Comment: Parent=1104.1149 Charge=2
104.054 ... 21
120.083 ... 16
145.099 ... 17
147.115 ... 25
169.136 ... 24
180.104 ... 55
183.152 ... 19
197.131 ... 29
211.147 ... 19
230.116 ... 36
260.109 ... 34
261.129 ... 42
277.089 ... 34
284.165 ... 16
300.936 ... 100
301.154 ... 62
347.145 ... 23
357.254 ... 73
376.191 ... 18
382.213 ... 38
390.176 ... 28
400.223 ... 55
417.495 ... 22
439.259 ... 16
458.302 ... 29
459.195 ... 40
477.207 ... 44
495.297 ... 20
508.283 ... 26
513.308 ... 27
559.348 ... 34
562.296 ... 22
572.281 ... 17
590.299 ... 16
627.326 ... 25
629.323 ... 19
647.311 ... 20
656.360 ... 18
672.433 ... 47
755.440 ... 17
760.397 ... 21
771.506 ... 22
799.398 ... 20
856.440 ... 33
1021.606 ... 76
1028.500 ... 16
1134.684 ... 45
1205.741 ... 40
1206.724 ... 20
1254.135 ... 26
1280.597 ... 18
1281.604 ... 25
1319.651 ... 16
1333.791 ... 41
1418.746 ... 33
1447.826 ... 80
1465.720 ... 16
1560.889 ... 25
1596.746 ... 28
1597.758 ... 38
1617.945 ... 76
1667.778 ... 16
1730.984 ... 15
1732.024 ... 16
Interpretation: IM[Oxidation]ESLGLNQAISYVLTTPLK
Conf.: confident, 99%
PTMs: oxidation on M2
Elemental formula: C99H167N23O31S
Theoretical neutral mass: 2206.1919 Da
Share of listed intensity explained: 54%
Taxon: Leuconostoc gelidum
Neutral mass: 2206.215 Da
Order not shown by the fragments: I1-M2, S12-Y13, P18-L19
Annotated peaks:
104.054 ... 21 Imm-M
120.083 ... 16 unassigned
145.099 ... 17 unassigned
147.115 ... 25 y1
169.136 ... 24 unassigned
180.104 ... 55 unassigned
183.152 ... 19 int(PL-CO)
197.131 ... 29 b2-CH4SO
211.147 ... 19 int(PL)
230.116 ... 36 unassigned
260.109 ... 34 unassigned
261.129 ... 42 b2
277.089 ... 34 int(M[Oxidation]E)
284.165 ... 16 unassigned
300.936 ... 100 unassigned
301.154 ... 62 unassigned
347.145 ... 23 unassigned
357.254 ... 73 y3
376.191 ... 18 unassigned
382.213 ... 38 unassigned
390.176 ... 28 b3
400.223 ... 55 int(QAIS)
417.495 ... 22 unassigned
439.259 ... 16 unassigned
458.302 ... 29 y4
459.195 ... 40 b4-H2O
477.207 ... 44 b4
495.297 ... 20 unassigned
508.283 ... 26 unassigned
513.308 ... 27 unassigned
559.348 ... 34 y5
562.296 ... 22 a5
572.281 ... 17 b5-H2O
590.299 ... 16 b5
627.326 ... 25 unassigned
629.323 ... 19 unassigned
647.311 ... 20 b6
656.360 ... 18 unassigned
672.433 ... 47 y6
755.440 ... 17 unassigned
760.397 ... 21 b7
771.506 ... 22 y7
799.398 ... 20 unassigned
856.440 ... 33 b8-H2O
1021.606 ... 76 y9
1028.500 ... 16 unassigned
1134.684 ... 45 y10
1205.741 ... 40 y11
1206.724 ... 20 unassigned
1254.135 ... 26 unassigned
1280.597 ... 18 unassigned
1281.604 ... 25 unassigned
1319.651 ... 16 unassigned
1333.791 ... 41 y12
1418.746 ... 33 unassigned
1447.826 ... 80 y13
1465.720 ... 16 unassigned
1560.889 ... 25 y14
1596.746 ... 28 unassigned
1597.758 ... 38 unassigned
1617.945 ... 76 y15
1667.778 ... 16 unassigned
1730.984 ... 15 unassigned
1732.024 ... 16 unassigned

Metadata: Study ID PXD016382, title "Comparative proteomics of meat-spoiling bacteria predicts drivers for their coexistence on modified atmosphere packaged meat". Conditions of this sample: material: bacterial cells; medium: meat simulation medium; time: exponential growth phase. enzyme=trypsin. Which instrument and fragmentation? Q Exactive HF-X and HCD.